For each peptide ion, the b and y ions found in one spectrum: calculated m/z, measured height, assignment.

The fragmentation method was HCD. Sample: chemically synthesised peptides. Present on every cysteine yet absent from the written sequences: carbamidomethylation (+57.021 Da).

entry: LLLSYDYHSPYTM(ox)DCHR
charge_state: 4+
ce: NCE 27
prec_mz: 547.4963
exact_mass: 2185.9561
mzs: [175.119,227.175,367.639,418.163,472.209,494.868,548.221,587.235,587.565,591.737,616.575,654.270,660.266,734.271,741.798,799.312,880.843,924.359,980.901,1095.435,1182.467]
intensities: [4,58,4,4,5,5,11,5,23,13,65,84,13,4,19,33,54,100,4,13,5]
ion: ["y1","b2","y5 2+","y6 2+","y3","y11 3+","y8 2+","y4","y13 3+","y9 2+","y14 3+","y15 3+","y10 2+","y5","y11 2+","y12 2+","y13 2+","y14 2+","y15 2+","y8","y9"]

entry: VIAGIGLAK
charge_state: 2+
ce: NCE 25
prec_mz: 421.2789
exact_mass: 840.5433
mzs: [147.113,213.160,218.150,284.197,331.234,341.218,371.745,388.255,501.340,558.361,629.398,742.482]
intensities: [2,27,3,3,1,2,4,6,2,13,100,9]
ion: ["y1","b2","y2","b3","y3","b4","y8 2+","y4","y5","y6","y7","y8"]

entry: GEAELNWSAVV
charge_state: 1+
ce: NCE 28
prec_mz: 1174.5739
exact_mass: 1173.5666
mzs: [387.151,500.235,614.278,800.357,887.389,958.427,1057.495]
intensities: [52,42,77,100,54,64,89]
ion: ["b4","b5","b6","b7","b8","b9","b10"]

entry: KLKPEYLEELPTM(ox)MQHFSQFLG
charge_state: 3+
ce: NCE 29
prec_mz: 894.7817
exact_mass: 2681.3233
mzs: [189.123,242.186,336.192,370.281,501.287,565.808,596.377,622.350,720.326,759.440,872.524,1001.567,1110.047,1130.609,1174.077,1243.693,1247.611]
intensities: [82,32,9,36,26,100,10,96,19,21,21,24,24,68,75,81,74]
ion: ["y2","b2","y3","b3","b8 2+","b9 2+","b5","b10 2+","y12 2+","b6","b7","b8","b18 2+","b9","b19 2+","b10","b20 2+"]

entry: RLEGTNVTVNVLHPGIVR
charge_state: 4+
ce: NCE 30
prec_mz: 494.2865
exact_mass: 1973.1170
mzs: [175.119,270.192,271.176,274.187,336.177,339.706,385.711,387.271,396.248,399.235,402.244,436.235,444.293,445.782,456.257,502.804,541.346,552.338,557.304,602.862,652.396,671.347,678.405,770.416,791.489,871.463,890.557,1004.600]
intensities: [7,4,7,1,2,13,6,1,10,11,1,7,4,6,9,44,72,36,18,46,5,100,38,22,29,5,6,12]
ion: ["y1","b2","y5 2+","y2","b6 2+","y6 2+","b7 2+","y3","y7 2+","b3","y11 3+","b8 2+","y4","y8 2+","b4","y9 2+","y5","y10 2+","b5","y11 2+","y12 2+","b6","y6","b7","y7","b8","y8","y9"]

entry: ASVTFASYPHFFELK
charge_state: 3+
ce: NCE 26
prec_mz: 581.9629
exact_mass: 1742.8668
mzs: [147.113,159.076,258.145,260.197,359.193,389.239,410.721,459.248,506.261,536.308,540.779,577.298,584.295,619.814,664.330,683.376,693.348,743.872,793.406,820.435,836.922,917.488,1080.551,1167.583,1238.620,1385.689]
intensities: [5,17,4,14,14,2,3,14,2,3,7,1,18,50,1,4,74,100,22,2,7,28,4,7,6,1]
ion: ["y1","b2","b3","y2","b4","y3","y6 2+","y7 2+","b5","y4","y8 2+","b6","y9 2+","y10 2+","b7","y5","y11 2+","y12 2+","y13 2+","y6","y14 2+","y7","y8","y9","y10","y11"]

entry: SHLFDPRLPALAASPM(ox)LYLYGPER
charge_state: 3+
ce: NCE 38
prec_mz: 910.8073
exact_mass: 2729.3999
mzs: [175.119,225.098,338.182,401.214,458.236,485.251,567.806,600.278,621.299,624.348,627.813,659.867,695.385,734.383,738.902,853.432,897.446,966.516,999.019,1010.531,1066.072,1134.605,1157.566,1247.690,1254.619,1278.651,1318.727,1389.764]
intensities: [18,100,39,6,18,3,4,21,19,6,5,7,3,20,3,2,24,2,4,18,8,5,3,3,5,4,3,3]
ion: ["y1","b2","b3","y3","y4","b4","b10 2+","b5","y5","b11 2+","y10 2+","b12 2+","b13 2+","y6","b14 2+","b7","y7","b8","b18 2+","y8","y19 2+","b10","y9","b11","y10","b23 2+","b12","b13"]